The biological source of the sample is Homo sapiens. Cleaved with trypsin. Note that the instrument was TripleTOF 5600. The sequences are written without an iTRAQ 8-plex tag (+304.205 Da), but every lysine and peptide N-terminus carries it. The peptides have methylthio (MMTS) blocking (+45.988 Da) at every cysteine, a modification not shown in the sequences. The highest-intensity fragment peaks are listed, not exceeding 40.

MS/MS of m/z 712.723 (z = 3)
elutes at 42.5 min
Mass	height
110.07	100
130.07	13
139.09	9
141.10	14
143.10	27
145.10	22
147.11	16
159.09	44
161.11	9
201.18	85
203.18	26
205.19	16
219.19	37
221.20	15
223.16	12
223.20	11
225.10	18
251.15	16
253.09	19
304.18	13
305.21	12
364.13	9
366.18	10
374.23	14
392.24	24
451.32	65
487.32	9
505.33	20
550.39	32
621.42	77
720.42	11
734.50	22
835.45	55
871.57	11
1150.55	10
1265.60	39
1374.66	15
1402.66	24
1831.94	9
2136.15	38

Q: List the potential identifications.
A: {"SLTNDWEDHLAVK": 0.99}

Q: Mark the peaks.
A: 110.07: imm H; 159.09: imm W; 251.15: internal HL; 253.09: internal DH; 305.21: intact tag; 392.24: b1; 451.32: y1; 487.32: b2-18; 505.33: b2; 550.39: y2; 621.42: y3; 720.42: b4; 734.50: y4; 835.45: b5; 871.57: y5; 1150.55: b7; 1265.60: b8; 1374.66: a9; 1402.66: b9; 2136.15: precursor

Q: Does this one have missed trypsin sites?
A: None present.

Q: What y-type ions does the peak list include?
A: y1, y2, y3, y4 and y5.